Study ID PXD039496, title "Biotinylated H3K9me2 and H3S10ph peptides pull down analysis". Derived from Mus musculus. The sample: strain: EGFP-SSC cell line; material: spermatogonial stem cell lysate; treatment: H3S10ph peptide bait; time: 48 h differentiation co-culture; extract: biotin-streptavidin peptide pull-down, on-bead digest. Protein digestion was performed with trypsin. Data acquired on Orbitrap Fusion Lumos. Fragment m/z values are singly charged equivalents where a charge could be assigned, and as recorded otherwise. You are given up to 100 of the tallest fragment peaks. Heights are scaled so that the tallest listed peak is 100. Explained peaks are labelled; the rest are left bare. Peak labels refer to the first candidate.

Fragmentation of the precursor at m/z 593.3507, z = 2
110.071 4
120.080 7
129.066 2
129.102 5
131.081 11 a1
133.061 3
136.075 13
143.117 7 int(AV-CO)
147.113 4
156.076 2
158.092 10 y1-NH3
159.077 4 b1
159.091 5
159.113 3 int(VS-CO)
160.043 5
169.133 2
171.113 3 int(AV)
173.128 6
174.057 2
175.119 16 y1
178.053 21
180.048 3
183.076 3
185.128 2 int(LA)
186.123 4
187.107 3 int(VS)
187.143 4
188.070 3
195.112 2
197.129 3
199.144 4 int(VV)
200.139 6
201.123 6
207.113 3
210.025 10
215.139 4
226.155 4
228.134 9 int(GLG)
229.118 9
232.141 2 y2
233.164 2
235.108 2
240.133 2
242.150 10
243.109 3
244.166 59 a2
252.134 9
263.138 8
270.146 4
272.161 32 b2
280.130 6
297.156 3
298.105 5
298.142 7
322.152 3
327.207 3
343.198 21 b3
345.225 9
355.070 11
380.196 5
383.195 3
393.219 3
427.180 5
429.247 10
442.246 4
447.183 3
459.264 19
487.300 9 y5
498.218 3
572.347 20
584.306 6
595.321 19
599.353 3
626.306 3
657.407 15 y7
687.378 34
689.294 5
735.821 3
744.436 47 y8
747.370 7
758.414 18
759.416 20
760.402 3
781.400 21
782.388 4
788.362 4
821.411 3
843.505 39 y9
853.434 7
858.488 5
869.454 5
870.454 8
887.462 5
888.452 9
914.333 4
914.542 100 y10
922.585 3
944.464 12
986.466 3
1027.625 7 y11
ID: (+57.02)-TLAVSGLGVVGR [0.85]
Modified residues: carbamidomethylation on the N-terminus; Precursor mass error: -0.7 ppm; Share of listed intensity explained: 44%; Backbone bonds with an ion: 8 of 11; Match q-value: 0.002; Observed mass: 1184.687 Da; Order not shown by the fragments: G6-L7, G8-V10